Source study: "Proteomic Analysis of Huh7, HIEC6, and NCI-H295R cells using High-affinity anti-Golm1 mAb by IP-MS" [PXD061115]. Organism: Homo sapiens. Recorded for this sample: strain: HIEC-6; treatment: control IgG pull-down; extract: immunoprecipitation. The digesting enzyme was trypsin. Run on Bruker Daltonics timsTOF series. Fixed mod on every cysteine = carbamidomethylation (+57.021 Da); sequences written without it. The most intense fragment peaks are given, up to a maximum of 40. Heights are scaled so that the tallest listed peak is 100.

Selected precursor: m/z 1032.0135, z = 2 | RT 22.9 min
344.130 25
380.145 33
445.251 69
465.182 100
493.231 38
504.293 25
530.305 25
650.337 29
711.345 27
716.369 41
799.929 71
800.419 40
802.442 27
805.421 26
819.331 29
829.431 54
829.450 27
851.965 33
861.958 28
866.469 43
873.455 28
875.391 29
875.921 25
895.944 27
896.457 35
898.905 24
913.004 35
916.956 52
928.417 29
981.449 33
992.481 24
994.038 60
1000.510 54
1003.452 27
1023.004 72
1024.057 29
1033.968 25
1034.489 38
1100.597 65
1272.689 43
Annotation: [(445.251, "y4"), (716.369, "y7 +DGV"), (829.450, "y8 +L"), (1100.597, "y11 +GTI"), (1272.689, "y13 +TA"), (799.929, "y16++ +PQT"), (873.455, "y17++ +M[Oxidation]"), (916.956, "y18++ +S"), (465.182, "b4"), (1023.004, "p-H2O++")]
Potential peptides: {"MVSM[Oxidation]PQTTAGTILDGVNVGR": "fair", "M[Oxidation]VSMPQTTAGTILDGVNVGR": "speculative"}
Protein: Supervillin (SVIL, O95425); Organism: Homo sapiens; Observed mass: 2062.012 Da